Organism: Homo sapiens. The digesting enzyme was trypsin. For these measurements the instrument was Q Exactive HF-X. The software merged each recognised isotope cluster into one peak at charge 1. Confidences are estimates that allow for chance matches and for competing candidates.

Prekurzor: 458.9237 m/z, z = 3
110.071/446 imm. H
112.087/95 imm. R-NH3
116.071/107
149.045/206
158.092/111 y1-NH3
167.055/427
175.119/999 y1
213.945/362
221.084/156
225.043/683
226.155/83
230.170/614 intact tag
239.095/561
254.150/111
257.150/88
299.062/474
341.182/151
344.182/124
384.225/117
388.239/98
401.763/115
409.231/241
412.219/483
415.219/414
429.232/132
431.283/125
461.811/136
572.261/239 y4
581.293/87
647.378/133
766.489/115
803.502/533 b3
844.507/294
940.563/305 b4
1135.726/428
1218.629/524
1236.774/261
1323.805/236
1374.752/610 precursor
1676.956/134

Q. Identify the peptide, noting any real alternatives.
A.
  [TMT6plex]-K[TMT6plex]TDHMER [90%]

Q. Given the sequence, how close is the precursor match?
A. The mass error is +0.1 ppm, as the calculated m/z is 458.9236.

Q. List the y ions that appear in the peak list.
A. y1 and y4.

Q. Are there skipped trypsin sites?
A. Uncut after K1; total 1.

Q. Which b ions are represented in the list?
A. b3 and b4.